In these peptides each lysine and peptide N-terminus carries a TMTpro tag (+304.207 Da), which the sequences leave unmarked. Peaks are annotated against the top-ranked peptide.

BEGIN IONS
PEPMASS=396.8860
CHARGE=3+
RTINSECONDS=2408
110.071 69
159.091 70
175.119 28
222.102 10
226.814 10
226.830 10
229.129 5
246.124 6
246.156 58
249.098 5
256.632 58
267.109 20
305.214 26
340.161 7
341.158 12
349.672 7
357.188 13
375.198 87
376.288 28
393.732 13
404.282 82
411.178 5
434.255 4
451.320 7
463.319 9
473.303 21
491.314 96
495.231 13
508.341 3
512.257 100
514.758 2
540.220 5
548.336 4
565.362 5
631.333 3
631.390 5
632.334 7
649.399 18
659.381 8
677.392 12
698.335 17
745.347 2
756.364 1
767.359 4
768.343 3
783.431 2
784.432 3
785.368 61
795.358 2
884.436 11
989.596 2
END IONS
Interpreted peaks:
mz,ion
175.12,y1 +R
246.16,y2 +A
375.20,y3 +E
512.26,y4 +H
256.63,y4^2
698.34,y5 +W
349.67,y5^2
785.37,y6 +S
404.28,b1 +V
491.31,b2 +S
677.39,b3 +W
229.13,y2-NH3
357.19,y3-H2O
495.23,y4-NH3
341.16,y5-NH3^2
767.36,y6-H2O
768.34,y6-NH3
473.30,b2-H2O
659.38,b3-H2O
376.29,a1
463.32,a2
649.40,a3
249.10,HE-H2O internal
267.11,HE internal
411.18,SWH internal
540.22,SWHE internal
110.07,imm H
159.09,imm W
305.21,whole tag
First choice: VSWHEAR
Match probability: 99%
Modifications: only the fixed ones
Molecular formula: C47[13C]7H82N14[15N]2O14
Calculated mass: 1187.6372 Da
Precursor error: -0.9 ppm
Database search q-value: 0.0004
Measured neutral mass: 1187.636 Da
Order taken from the database: none

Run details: Proteolysis: trypsin. The instrument in this experiment was Orbitrap Fusion Lumos.